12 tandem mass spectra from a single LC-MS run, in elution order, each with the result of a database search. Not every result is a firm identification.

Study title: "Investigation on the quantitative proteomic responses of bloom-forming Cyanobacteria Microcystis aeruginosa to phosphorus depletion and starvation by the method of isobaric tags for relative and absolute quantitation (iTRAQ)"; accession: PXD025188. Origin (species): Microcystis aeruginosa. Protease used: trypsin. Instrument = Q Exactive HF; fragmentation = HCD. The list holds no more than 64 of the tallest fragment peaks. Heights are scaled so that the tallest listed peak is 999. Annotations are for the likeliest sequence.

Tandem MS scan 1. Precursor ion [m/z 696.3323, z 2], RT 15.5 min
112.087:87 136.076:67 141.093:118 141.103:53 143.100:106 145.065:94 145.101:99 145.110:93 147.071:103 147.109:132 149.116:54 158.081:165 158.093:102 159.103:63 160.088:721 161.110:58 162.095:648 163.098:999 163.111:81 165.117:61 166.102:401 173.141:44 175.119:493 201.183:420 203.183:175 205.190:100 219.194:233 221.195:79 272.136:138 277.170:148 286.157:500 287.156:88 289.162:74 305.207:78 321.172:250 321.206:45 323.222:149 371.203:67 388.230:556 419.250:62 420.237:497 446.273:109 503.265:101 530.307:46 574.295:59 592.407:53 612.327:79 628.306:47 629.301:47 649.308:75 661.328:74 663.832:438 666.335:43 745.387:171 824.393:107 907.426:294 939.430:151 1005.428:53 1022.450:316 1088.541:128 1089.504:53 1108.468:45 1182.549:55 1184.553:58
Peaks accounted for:
175.119	y1 +R
289.162	y2 +N
388.230	y3 +V
574.295	y5 +AD
661.328	y6 +S
824.393	y7 +Y
420.237	b1 +[iTRAQ8plex]-D
158.093	y1-NH3
272.136	y2-NH3
371.203	y3-NH3
907.426	y8-CH4SO
666.335	b3-CH4SO
939.430	b6-CH4SO
663.832	prec-CH4SO²⁺
112.087	Imm-R-NH3
136.076	Imm-Y
Match: [iTRAQ8plex]-DM[Oxidation]YSADVNR selected as M+1 - confident, 99%
Calculated mass: 1389.6501 Da | Species: Microcystis aeruginosa

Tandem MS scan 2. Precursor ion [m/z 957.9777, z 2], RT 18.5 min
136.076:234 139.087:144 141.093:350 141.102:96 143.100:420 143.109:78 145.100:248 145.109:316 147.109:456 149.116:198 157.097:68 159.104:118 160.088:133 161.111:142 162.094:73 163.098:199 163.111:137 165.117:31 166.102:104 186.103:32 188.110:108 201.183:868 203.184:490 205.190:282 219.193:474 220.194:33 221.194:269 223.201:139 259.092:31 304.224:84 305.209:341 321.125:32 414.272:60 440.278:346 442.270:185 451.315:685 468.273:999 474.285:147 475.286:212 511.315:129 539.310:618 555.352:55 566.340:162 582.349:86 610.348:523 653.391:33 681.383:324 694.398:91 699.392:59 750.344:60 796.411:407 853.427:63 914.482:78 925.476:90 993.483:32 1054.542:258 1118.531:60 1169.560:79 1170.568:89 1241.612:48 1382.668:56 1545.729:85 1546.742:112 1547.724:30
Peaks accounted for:
451.315	y1 +K[iTRAQ8plex]
566.340	y2 +D
694.398	y3 +Q
914.482	y5 +GY
1118.531	y7 +GM[Oxidation]
468.273	b1 +[iTRAQ8plex]-Y
539.310	b2 +A
610.348	b3 +A
681.383	b4 +A
796.411	b5 +N[Deamidated]
853.427	b6 +G
1054.542	y7-CH4SO
1169.560	y8-CH4SO
1382.668	y11-CH4SO
993.483	b8-CH4SO
440.278	a1
511.315	a2
582.349	a3
653.391	a4
925.476	prec-CH4SO²⁺
136.076	Imm-Y
305.209	tag ion
1170.568	y8-CH4SO iso1
Match: [iTRAQ8plex]-YAAAN[Deamidated]GM[Oxidation]GYQDK[iTRAQ8plex] selected as M+1 - fairly confident, 90%
Calculated mass: 1912.9450 Da | Species: Microcystis aeruginosa

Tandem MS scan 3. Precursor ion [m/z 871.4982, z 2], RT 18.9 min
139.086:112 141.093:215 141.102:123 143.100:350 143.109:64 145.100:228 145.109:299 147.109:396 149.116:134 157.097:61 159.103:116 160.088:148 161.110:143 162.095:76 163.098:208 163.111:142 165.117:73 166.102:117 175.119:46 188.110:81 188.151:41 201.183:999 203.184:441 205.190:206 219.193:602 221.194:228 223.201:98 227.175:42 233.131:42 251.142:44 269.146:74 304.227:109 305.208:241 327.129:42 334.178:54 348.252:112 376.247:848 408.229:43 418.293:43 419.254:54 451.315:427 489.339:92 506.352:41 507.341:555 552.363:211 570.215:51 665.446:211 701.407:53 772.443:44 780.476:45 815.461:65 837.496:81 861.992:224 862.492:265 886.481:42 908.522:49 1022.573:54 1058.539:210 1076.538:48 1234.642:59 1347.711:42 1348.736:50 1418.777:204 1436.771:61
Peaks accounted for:
451.315	y1 +K[iTRAQ8plex]
552.363	y2 +T
665.446	y3 +I
780.476	y4 +D
837.496	y5 +G
419.254	y5²⁺
908.522	y6 +A
1022.573	y7 +N
376.247	b1 +[iTRAQ8plex]-A
489.339	b2 +L
1076.538	b8
1234.642	y9-H2O
1347.711	y10-H2O
1348.736	y10-NH3
701.407	b4-H2O
815.461	b5-H2O
886.481	b6-H2O
1058.539	b8-H2O
348.252	a1
861.992	prec-H2O²⁺
862.492	prec-NH3²⁺
305.208	tag ion
Match: [iTRAQ8plex]-ALTENAGDITK[iTRAQ8plex] selected as M+1 - confident, 99%
Calculated mass: 1739.9879 Da | Species: Microcystis aeruginosa

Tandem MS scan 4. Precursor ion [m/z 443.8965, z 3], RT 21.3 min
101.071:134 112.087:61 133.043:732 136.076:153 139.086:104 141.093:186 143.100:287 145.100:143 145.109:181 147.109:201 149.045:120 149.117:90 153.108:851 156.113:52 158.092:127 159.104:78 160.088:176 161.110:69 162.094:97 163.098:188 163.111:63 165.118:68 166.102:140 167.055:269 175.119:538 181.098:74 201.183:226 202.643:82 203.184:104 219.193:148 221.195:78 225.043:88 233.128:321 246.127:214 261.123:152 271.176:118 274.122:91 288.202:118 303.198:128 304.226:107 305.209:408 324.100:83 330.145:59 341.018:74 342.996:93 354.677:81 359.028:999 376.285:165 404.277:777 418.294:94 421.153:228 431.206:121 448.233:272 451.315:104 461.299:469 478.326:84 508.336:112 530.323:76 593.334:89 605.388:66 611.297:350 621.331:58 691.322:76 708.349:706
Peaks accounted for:
175.119	y1 +R
288.202	y2 +L
448.233	y3 +C[Carbamidomethyl]
611.297	y4 +Y
708.349	y5 +P
354.677	y5²⁺
404.277	b1 +[iTRAQ8plex]-V
461.299	b2 +G
621.331	b3 +C[Carbamidomethyl]
158.092	y1-NH3
271.176	y2-NH3
431.206	y3-NH3
691.322	y5-NH3
376.285	a1
593.334	a3
421.153	internal-C[Carbamidomethyl]PY
112.087	Imm-R-NH3
133.043	Imm-C(cam)
136.076	Imm-Y
305.209	tag ion
Match: [iTRAQ8plex]-VGC[Carbamidomethyl]PYC[Carbamidomethyl]LR selected as M+1 - confident, 99%
Calculated mass: 1327.6684 Da | Species: Microcystis aeruginosa

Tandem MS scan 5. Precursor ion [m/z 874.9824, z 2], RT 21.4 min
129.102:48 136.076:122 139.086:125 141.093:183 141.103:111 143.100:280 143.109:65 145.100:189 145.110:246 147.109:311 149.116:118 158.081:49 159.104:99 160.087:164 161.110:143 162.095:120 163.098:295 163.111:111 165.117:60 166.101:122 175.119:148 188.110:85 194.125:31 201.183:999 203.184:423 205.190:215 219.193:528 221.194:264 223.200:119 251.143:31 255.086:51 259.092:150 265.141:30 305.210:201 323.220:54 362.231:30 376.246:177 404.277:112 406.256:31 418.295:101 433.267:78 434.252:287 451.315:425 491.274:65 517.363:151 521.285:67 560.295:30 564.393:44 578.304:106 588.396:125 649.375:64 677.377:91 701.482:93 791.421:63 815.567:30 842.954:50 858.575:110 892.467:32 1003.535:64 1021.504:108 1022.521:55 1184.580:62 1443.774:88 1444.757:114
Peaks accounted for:
451.315	y1 +K[iTRAQ8plex]
564.393	y2 +L
434.252	b1 +[iTRAQ8plex]-E
521.285	b2 +S
578.304	b3 +G
677.377	b4 +V
791.421	b5 +N
892.467	b6 +T
1021.504	b7 +E
1184.580	b8 +Y
560.295	b3-H2O
406.256	a1
649.375	a4
136.076	Imm-Y
305.210	tag ion
Match: [iTRAQ8plex]-ESGVNTEYLK[iTRAQ8plex] selected as M+1 - confident, 99%
Calculated mass: 1746.9613 Da | Species: Microcystis aeruginosa

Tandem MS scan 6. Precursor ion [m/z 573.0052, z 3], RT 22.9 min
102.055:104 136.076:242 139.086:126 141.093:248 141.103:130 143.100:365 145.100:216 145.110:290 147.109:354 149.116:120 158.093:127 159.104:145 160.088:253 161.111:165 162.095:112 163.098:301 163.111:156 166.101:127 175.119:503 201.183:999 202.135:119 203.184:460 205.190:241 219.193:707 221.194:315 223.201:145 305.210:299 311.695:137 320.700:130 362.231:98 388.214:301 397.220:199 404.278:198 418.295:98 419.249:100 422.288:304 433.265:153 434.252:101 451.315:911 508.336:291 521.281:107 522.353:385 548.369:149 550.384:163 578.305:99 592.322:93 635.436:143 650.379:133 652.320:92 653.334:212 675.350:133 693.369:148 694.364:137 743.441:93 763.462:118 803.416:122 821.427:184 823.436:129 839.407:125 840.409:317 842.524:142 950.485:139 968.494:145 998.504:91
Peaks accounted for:
451.315	y1 +K[iTRAQ8plex]
522.353	y2 +A
635.436	y3 +L
362.231	b1 +[iTRAQ8plex]-G
578.305	b3 +SE
821.427	b6 +GSV
968.494	b7 +F
803.416	b6-H2O
950.485	b7-H2O
102.055	Imm-E
305.210	tag ion
Match: [iTRAQ8plex]-GSEGSVFILAK[iTRAQ8plex] selected as M+1 - confident, 99%
Calculated mass: 1715.0079 Da | Species: Microcystis aeruginosa

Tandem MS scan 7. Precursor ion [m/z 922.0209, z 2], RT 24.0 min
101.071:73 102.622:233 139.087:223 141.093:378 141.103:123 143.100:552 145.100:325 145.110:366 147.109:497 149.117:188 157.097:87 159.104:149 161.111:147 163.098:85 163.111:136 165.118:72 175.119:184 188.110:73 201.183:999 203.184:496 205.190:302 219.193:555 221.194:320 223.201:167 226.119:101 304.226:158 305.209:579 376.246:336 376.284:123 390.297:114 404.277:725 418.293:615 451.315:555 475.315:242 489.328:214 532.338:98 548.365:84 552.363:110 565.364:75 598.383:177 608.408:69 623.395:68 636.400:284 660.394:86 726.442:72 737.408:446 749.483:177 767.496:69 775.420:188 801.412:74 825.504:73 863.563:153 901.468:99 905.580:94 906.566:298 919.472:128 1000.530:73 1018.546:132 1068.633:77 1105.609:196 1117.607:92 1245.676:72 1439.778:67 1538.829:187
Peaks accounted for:
451.315	y1 +K[iTRAQ8plex]
552.363	y2 +T
623.395	y3 +A
1105.609	y7
418.293	b1 +[iTRAQ8plex]-I
565.364	b2 +F
737.408	b4 +GD
390.297	a1
101.071	Imm-Q
305.209	tag ion
Match: [iTRAQ8plex]-IFGDPQEQATK[iTRAQ8plex] selected as M+1 - confident, 99%
Calculated mass: 1841.0144 Da | Species: Microcystis aeruginosa

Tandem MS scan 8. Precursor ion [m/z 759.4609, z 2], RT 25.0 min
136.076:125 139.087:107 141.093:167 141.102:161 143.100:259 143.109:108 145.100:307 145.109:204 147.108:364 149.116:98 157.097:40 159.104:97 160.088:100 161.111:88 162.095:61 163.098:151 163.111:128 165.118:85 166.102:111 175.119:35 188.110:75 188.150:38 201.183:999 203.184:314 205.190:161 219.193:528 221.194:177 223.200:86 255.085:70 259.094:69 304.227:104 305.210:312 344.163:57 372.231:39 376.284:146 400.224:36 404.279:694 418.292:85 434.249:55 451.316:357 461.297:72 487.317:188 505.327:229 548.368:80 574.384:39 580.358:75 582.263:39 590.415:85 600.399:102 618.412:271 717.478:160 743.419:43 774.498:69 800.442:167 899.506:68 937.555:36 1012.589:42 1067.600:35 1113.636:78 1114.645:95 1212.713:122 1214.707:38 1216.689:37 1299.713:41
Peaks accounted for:
451.316	y1 +K[iTRAQ8plex]
580.358	y2 +E
743.419	y3 +Y
800.442	y4 +G
899.506	y5 +V
1012.589	y6 +L
1113.636	y7 +T
404.279	b1 +[iTRAQ8plex]-V
505.327	b2 +T
618.412	b3 +L
717.478	b4 +V
774.498	b5 +G
937.555	b6 +Y
487.317	b2-H2O
600.399	b3-H2O
376.284	a1
590.415	a3
136.076	Imm-Y
305.210	tag ion
1114.645	y7 iso1
Match: [iTRAQ8plex]-VTLVGYEK[iTRAQ8plex] selected as M+1 - confident, 99%
Calculated mass: 1515.9122 Da

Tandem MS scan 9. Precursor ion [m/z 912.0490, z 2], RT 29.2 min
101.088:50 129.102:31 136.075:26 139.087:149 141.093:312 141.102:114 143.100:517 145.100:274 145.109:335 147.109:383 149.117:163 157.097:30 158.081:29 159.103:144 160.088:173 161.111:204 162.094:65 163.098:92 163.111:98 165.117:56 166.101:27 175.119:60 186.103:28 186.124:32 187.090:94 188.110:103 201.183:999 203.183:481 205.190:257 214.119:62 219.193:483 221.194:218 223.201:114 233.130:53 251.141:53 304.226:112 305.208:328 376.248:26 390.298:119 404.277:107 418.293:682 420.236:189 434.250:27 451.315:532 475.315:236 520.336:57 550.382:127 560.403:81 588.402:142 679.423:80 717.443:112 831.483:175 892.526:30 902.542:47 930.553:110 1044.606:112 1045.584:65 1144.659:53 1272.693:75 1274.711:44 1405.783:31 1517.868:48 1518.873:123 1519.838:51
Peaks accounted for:
451.315	y1 +K[iTRAQ8plex]
550.382	y2 +V
679.423	y3 +E
892.526	y5 +NV
418.293	b1 +[iTRAQ8plex]-L
475.315	b2 +G
588.402	b3 +L
717.443	b4 +E
831.483	b5 +N
930.553	b6 +V
1044.606	b7 +N
1272.693	b9 +VE
390.298	a1
560.403	a3
902.542	prec-H2O²⁺
305.208	tag ion
Match: [iTRAQ8plex]-LGLENVNVEVK[iTRAQ8plex] selected as M+1 - confident, 99%
Calculated mass: 1821.0821 Da | Species: Microcystis aeruginosa

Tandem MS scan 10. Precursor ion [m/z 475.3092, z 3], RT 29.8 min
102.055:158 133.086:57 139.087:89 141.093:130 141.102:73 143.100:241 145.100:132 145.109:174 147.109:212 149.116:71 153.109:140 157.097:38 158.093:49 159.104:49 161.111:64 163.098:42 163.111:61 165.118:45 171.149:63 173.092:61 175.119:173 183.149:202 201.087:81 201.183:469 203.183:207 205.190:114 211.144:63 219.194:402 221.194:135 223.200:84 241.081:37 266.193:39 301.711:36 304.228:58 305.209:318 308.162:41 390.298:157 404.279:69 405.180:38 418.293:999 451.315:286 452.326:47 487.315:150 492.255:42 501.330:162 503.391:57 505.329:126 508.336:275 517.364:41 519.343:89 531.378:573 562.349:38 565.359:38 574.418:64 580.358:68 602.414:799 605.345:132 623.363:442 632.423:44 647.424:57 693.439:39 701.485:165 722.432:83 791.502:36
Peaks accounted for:
451.315	y1 +K[iTRAQ8plex]
580.358	y2 +E
693.439	y3 +L
418.293	b1 +[iTRAQ8plex]-L
519.343	b2 +T
632.423	b3 +L
562.349	y2-H2O
501.330	b2-H2O
390.298	a1
102.055	Imm-E
305.209	tag ion
Match: [iTRAQ8plex]-LTLPLEK[iTRAQ8plex] selected as M+2 - leaning, 80%; alternatively [iTRAQ8plex]-ITIPRSK[iTRAQ8plex] selected as M+1 - doubtful, 20%

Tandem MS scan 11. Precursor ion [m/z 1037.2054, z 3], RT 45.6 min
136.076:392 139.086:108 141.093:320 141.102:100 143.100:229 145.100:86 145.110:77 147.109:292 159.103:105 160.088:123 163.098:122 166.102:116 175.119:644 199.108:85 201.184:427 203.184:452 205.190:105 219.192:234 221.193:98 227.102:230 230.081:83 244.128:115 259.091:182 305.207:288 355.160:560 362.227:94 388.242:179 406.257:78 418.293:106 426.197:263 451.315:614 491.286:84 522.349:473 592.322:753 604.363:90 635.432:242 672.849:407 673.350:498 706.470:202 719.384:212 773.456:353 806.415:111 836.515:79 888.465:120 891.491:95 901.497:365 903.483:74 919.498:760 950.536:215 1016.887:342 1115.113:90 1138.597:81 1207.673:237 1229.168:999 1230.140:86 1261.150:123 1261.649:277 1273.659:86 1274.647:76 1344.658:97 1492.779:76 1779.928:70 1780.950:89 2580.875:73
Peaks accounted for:
451.315	y1 +K[iTRAQ8plex]
522.349	y2 +A
635.432	y3 +I
706.470	y4 +A
950.536	y6 +DE
1207.673	y9 +GSI
362.227	b1 +[iTRAQ8plex]-G
491.286	b2 +E
604.363	b3 +L
719.384	b4 +D
806.415	b5 +S
919.498	b6 +L
1273.659	b9 +PEQ
901.497	b6-H2O
244.128	internal-VGS
355.160	internal-PEQ
426.197	internal-PEQA
136.076	Imm-Y
Match: [iTRAQ8plex]-GELDSLPEQAFYM[Oxidation]VGSIDEAIAK[iTRAQ8plex] selected as M+2 - confident, 98%
Calculated mass: 3106.5994 Da | Species: Microcystis aeruginosa

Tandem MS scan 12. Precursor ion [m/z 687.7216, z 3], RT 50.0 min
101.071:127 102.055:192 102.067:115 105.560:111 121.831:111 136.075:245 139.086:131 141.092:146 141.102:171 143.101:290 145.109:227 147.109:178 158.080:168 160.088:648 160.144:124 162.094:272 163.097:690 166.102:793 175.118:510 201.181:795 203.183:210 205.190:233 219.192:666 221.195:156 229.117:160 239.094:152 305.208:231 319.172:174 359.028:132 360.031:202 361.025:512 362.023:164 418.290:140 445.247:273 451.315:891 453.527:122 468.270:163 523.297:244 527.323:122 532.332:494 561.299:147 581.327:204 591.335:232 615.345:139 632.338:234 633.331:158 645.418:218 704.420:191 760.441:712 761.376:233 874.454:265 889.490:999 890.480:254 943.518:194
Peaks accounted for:
175.118	y1 +R
319.172	y3 +SG
160.088	y3²⁺
561.299	y5 +LE
632.338	y6 +A
761.376	y7 +E
874.454	y8 +I
532.332	b3 +[iTRAQ8plex]-GGI
645.418	b4 +I
760.441	b5 +D
889.490	b6 +E
102.055	Imm-E
Match: [iTRAQ8plex]-GGIIDELALIEALESGR selected as M+1 - confident, 99%
Calculated mass: 2059.1468 Da | Species: Microcystis aeruginosa